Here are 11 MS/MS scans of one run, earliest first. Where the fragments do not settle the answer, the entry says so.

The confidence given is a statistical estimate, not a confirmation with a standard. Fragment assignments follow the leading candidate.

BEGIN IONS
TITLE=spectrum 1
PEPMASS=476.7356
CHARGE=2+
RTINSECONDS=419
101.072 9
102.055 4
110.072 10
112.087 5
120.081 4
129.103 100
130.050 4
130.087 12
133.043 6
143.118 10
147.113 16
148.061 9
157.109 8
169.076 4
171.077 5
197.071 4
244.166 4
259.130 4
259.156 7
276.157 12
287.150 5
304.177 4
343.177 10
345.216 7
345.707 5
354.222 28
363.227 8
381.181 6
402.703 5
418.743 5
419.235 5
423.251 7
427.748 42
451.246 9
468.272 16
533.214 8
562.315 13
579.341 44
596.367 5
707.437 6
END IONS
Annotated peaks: none
Peptide matches: no peptide assigned

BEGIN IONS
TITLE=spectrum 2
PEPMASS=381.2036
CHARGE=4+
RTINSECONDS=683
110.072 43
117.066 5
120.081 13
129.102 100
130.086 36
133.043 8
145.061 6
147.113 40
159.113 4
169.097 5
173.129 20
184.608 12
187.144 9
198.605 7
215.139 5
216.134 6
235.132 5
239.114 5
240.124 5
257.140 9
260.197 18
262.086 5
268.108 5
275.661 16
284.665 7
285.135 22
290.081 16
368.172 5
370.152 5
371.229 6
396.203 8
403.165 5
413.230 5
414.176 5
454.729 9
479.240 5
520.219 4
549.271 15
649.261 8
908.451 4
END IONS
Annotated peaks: none
Peptide matches: unknown

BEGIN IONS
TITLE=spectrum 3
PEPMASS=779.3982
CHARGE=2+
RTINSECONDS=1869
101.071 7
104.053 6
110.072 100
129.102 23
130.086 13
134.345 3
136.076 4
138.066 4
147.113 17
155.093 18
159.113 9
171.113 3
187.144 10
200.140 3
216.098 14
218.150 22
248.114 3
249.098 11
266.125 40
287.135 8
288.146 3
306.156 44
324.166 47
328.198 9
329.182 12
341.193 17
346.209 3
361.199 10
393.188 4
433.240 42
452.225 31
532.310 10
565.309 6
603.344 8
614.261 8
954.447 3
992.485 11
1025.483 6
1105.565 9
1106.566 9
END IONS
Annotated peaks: none
Peptide matches: not identified

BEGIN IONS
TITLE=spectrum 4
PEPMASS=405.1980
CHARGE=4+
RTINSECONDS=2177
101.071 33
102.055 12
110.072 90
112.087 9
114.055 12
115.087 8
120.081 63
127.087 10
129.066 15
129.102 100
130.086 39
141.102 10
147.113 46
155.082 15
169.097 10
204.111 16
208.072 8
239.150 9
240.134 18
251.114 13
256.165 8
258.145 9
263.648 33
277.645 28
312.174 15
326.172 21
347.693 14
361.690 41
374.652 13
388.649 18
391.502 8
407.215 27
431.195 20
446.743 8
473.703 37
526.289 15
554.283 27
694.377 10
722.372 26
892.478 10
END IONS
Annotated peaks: none
Peptide matches: none found

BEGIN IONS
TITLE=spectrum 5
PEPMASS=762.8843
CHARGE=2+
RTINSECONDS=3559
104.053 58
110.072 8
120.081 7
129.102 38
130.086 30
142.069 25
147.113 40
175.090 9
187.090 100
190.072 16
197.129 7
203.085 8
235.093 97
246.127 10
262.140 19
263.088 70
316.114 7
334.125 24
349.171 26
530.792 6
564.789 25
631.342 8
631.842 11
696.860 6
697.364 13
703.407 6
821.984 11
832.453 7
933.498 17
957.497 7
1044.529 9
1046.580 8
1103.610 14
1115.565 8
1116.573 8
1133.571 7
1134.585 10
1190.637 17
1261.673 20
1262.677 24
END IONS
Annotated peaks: none
Peptide matches: no peptide assigned

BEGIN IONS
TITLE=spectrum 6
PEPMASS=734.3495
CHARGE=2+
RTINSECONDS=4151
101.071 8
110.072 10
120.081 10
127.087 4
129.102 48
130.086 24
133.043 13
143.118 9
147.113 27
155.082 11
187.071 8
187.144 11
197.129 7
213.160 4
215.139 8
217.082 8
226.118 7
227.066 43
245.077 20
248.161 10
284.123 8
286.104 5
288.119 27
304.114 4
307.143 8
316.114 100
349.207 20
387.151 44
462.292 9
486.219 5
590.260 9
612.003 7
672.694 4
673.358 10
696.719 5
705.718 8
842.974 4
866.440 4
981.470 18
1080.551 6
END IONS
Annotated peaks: none
Peptide matches: no confident match

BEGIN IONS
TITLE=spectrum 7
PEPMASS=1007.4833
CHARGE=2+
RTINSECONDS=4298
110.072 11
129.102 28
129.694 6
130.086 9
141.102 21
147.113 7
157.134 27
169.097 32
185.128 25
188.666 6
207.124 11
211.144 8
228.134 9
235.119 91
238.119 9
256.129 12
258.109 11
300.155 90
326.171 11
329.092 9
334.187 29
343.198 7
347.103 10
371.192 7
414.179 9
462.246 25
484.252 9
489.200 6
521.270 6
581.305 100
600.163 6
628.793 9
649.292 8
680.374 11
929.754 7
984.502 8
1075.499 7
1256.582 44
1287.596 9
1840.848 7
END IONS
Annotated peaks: none
Peptide matches: no reliable match

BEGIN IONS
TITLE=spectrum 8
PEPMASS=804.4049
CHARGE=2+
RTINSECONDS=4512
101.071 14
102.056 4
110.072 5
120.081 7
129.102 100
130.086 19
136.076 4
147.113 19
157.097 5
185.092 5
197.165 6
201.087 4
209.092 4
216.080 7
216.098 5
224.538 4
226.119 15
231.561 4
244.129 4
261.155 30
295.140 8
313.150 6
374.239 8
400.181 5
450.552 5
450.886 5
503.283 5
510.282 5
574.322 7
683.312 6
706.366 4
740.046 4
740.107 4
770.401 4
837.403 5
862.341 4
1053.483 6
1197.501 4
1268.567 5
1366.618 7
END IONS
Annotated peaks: none
Peptide matches: unidentified

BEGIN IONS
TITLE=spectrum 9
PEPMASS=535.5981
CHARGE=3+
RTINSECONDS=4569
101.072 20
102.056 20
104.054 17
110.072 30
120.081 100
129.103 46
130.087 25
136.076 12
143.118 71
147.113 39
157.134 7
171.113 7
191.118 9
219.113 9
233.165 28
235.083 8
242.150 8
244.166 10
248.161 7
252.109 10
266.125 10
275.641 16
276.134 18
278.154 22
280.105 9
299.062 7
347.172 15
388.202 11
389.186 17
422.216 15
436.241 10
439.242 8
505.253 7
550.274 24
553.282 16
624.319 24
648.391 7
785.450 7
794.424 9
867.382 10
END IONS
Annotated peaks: none
Peptide matches: no confident match

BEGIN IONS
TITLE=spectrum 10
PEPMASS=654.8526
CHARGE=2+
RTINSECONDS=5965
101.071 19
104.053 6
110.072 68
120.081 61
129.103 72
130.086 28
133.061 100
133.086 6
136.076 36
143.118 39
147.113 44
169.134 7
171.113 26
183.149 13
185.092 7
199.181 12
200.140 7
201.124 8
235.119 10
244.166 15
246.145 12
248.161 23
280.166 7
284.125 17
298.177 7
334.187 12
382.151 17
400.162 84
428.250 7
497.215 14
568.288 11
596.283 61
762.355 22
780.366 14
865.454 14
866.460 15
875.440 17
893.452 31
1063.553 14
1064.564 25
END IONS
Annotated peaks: none
Peptide matches: unidentified

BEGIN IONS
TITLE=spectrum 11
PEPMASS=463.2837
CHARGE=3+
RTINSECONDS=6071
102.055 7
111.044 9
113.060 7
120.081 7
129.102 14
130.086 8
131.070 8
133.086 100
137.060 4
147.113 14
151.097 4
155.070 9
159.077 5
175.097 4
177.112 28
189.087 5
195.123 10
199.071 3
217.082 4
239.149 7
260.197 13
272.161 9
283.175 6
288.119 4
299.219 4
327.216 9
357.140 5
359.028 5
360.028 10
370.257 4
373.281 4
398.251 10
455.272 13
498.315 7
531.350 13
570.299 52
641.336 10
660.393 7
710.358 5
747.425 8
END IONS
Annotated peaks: none
Peptide matches: unassigned
Some peaks fit a peptide that may have been co-isolated: RAVAGDASESALLK, 3+, precursor 463.26. Ions: 147.113 (y1) | 260.197 (y2) | 327.216 (b3) | 373.281 (y3) | 398.251 (b4) | 455.272 (b5) | 531.350 (y5) | 570.299 (b6) | 641.336 (b7) | 660.393 (y6) | 747.425 (y7)

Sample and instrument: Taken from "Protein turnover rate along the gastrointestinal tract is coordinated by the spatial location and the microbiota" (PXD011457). Origin (species): Mus musculus. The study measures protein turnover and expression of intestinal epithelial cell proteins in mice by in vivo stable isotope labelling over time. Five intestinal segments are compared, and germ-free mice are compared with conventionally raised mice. The sample: fraction: SAX fraction pH 11. Proteolysis: trypsin. The method of fragmentation was HCD.